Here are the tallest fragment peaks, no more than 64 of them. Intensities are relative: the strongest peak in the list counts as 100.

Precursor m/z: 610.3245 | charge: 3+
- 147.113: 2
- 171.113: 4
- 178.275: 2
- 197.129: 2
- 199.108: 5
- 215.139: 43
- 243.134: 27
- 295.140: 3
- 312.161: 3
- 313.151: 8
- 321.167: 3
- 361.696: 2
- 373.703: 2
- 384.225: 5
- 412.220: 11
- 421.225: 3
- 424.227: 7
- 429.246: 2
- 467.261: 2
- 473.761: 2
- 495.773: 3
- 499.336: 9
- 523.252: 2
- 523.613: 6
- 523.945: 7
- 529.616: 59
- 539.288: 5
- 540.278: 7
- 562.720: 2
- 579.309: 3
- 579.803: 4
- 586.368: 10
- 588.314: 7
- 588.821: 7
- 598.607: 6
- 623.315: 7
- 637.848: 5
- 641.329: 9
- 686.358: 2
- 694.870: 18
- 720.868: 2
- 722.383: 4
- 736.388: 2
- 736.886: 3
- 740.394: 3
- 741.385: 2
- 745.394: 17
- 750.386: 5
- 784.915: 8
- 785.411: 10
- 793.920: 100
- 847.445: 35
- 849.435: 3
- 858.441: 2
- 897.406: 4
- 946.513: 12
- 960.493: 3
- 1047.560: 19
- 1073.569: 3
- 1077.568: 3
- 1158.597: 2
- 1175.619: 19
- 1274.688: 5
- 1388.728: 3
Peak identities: 147.113 (y1 +K), 499.336 (y4 +PRV), 586.368 (y5 +S), 373.703 (y6^2+ +C[Carbamidomethyl]), 847.445 (y7 +T), 424.227 (y7^2+), 946.513 (y8 +V), 473.761 (y8^2+), 1047.560 (y9 +T), 1175.619 (y10 +Q), 588.314 (y10^2+), 1274.688 (y11 +V), 637.848 (y11^2+), 1388.728 (y12 +N), 694.870 (y12^2+), 745.394 (y13^2+ +T), 793.920 (y14^2+ +P), 529.616 (y14^3+), 858.441 (y15^2+ +E), 243.134 (b2 +LE), 1158.597 (y10-NH3), 579.309 (y10-H2O^2+), 579.803 (y10-NH3^2+), 686.358 (y12-NH3^2+), 736.388 (y13-H2O^2+), 736.886 (y13-NH3^2+), 784.915 (y14-H2O^2+), 785.411 (y14-NH3^2+), 849.435 (y15-H2O^2+), 215.139 (a2), 171.113 (int(PT-CO)), 199.108 (int(PT)), 295.140 (int(PTN-H2O)), 313.151 (int(PTN)), 412.220 (int(PTNV)), 540.278 (int(PTNVQ)), 641.329 (int(PTNVQT)), 588.821 (y10^2+ iso1)
Best match: LEPTNVQTVTC[Carbamidomethyl]SPRVK
Confidence: 99%
Chemical formula: C77H133N23O26S; Monoisotopic mass: 1827.9513 Da; Matched intensity: 85%; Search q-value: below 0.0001; Organism: Homo sapiens

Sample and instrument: Organisms in this study: Homo sapiens and Mus musculus. Sample details: genotype: JMJD5 catalytically dead mutant. Digestion enzyme: trypsin. Fragmentation: HCD; instrument: Orbitrap Fusion Lumos.